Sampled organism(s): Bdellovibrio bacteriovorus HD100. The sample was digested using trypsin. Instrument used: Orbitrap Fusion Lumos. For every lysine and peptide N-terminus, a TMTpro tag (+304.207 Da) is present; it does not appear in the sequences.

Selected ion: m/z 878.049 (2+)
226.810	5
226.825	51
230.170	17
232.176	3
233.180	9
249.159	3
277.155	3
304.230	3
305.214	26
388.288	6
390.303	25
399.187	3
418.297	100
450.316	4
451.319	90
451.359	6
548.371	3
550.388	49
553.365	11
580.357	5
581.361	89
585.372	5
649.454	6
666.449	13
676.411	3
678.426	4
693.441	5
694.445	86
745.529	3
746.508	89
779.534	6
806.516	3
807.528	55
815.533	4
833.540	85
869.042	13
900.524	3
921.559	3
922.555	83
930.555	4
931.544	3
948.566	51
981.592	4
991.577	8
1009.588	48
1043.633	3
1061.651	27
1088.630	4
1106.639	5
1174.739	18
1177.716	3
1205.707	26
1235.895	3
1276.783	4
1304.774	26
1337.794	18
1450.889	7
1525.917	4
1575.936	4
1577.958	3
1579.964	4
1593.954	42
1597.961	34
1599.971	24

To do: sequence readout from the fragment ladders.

Neutral precursor mass: 1754.083 Da, from m/z 878.049 at charge 2+.

y ions read from the C-terminal end; the starting point is water plus a proton (19.018):
y1 451.319: +432.301 = K(+304.21)
y2 550.388: +99.069 = V
y3 649.454: +99.066 = V
y4 746.508: +97.054 = P
y5 833.540: +87.032 = S
y6 948.566: +115.026 = D
y7 1061.651: +113.085 = L/I
y8 1174.739: +113.088 = L/I
y9 1337.794: +163.055 = Y
Remaining mass between the last y ion and MH+: 417.30 = L/I with the terminal +304.21

From the N-terminus, the b series, with one proton (1.007) as its origin:
b1 418.297: +417.290 = L/I with the terminal +304.21
b2 581.361: +163.064 = Y
b3 694.445: +113.084 = L/I
b4 807.528: +113.083 = L/I
b5 922.555: +115.027 = D
b6 1009.588: +87.033 = S
b7 1106.639: +97.051 = P
b8 1205.707: +99.068 = V
b9 1304.774: +99.067 = V
From the final b ion to the whole peptide (MH+ minus water): 432.31 = K(+304.21)

The peptide that matches is LYLIDSPVVK, with a calculated mass of 1754.084 Da. Caveat: nothing in these steps tells L from I.

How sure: very strong, 99%
Assigned peaks: 418.297 b_1; 451.319 y_1; 581.361 b_2; 746.508 y_4; 694.445 b_3; 833.540 y_5; 922.555 b_5; 807.528 b_4; 948.566 y_6; 550.388 y_2; 1009.588 b_6; 1061.651 y_7; 1205.707 b_8; 1304.774 b_9; 305.214 whole tag; 390.303 a_1; 1174.739 y_8; 1337.794 y_9; 869.042 precursor-H2O^2+; 666.449 a_3; 553.365 a_2; 991.577 b_6-H2O; 779.534 a_4; 649.454 y_3; 1106.639 b_7; 981.592 a_6; 930.555 y_6-H2O; 815.533 y_5-H2O; 1276.783 a_9; 1088.630 b_7-H2O; 1177.716 a_8; 399.187 internal DSPV; 277.155 internal YL; 931.544 y_6-NH3; 249.159 internal YL-CO; 1043.633 y_7-H2O